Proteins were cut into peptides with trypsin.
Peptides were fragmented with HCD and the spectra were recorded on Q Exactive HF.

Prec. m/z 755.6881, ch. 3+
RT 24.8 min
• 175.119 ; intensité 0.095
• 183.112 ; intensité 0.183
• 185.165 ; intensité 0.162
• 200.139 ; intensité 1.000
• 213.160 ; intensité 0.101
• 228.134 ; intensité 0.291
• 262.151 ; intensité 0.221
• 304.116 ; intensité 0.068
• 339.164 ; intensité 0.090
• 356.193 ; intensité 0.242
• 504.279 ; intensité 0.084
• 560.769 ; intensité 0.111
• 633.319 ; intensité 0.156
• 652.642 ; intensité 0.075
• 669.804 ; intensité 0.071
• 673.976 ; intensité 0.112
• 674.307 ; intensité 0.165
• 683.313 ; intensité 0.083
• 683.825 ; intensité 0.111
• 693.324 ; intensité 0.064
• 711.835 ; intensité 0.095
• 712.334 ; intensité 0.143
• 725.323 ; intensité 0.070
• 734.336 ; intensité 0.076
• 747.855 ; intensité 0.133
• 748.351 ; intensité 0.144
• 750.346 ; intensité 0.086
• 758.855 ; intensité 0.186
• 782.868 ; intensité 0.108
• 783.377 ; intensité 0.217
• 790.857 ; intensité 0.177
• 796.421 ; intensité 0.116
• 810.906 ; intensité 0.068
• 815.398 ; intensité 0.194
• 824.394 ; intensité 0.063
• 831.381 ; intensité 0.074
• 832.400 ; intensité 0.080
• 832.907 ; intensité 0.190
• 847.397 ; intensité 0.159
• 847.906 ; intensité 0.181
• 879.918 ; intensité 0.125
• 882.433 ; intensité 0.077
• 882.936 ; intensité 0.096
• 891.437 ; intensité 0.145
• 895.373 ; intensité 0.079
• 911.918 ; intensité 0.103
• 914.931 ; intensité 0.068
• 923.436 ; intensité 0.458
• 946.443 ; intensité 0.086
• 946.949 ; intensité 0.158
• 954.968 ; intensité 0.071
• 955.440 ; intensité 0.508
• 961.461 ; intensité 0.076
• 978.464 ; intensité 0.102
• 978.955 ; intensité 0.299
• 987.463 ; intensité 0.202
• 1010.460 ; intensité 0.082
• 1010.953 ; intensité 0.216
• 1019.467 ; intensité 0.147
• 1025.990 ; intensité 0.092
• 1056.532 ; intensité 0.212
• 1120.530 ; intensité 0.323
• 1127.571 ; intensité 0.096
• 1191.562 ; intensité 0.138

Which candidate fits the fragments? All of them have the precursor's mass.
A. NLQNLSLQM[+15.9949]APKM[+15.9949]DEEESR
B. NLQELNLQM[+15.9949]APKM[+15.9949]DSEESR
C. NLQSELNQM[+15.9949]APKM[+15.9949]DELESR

C fits best. b and y ions matched to peaks: 6 for A, 6 for B and 17 for C.

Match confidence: 99%
Annotated peaks: y1+ = 175.119; a2+ = 200.139; b2+ = 228.134; y2+ = 262.151; b3-NH3+ = 339.164; b3+ = 356.193; y4+ = 504.279; y9++ = 560.769; y5+ = 633.319; y11++ = 669.804; y12-NH3++ = 725.323; y6+ = 748.351; b13-H2O++ = 750.346; y13-CH4SO++ = 758.855; y13++ = 790.857; y14-CH4SO++ = 815.398; y7-CH4SO+ = 831.381; y14++ = 847.397; y14++ M+1 = 847.906; y15-CH4SO++ = 879.918; y7+ = 895.373; y15++ = 911.918; y16-CH4SO++ = 923.436; y16++ = 955.440; y17-CH4SO++ = 987.463; y17-H2O++ = 1010.460; y17-NH3++ = 1010.953; y17++ = 1019.467; y9-CH4SO+ = 1056.532; y9+ = 1120.530; y10-CH4SO+ = 1127.571; y10+ = 1191.562